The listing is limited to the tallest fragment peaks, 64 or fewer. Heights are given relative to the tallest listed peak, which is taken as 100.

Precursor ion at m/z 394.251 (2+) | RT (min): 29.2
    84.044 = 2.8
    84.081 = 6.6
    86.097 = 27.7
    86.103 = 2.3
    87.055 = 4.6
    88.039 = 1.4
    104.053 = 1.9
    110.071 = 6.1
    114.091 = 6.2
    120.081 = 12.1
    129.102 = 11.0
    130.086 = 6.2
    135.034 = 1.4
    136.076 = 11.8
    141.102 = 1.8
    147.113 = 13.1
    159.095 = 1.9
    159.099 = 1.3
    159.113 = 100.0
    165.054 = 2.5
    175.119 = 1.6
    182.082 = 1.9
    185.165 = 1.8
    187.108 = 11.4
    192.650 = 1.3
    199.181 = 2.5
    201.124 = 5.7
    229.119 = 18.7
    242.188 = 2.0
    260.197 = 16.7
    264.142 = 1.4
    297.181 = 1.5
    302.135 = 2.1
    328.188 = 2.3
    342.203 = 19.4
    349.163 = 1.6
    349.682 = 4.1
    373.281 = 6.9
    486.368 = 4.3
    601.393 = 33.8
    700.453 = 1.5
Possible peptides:
1) SVDLLLK	medium
2) SVDILIK	very low
Leucine and isoleucine cannot be told apart here.
Neutral mass: 786.487 Da
Ion assignments for the leading candidate:
  147.113 y1
  260.197 y2
  373.281 y3
  486.368 y4
  601.393 y5
  187.108 b2
  302.135 b3
  129.102 y1-H2O
  130.086 y1-NH3
  242.188 y2-H2O
  159.113 a2
  201.124 DL-CO internal
  229.119 DL internal
  328.188 VDL internal
  342.203 DLL internal
  84.081 K-NH3 immonium
  86.097 L/I immonium
  88.039 D immonium

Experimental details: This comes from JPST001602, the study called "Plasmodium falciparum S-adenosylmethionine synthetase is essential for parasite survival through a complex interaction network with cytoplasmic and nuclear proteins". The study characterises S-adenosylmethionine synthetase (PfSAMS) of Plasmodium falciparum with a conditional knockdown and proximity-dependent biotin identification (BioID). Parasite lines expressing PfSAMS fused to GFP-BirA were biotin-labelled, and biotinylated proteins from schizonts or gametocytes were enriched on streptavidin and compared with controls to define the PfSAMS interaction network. Sample conditions: organism: Plasmodium falciparum; strain: NF54; extract: streptavidin pull-down of biotinylated proteins; method: nanoLC-MS/MS Orbitrap Exploris 480 DDA positive mode. Cleavage enzyme: trypsin. Fragmentation technique: HCD.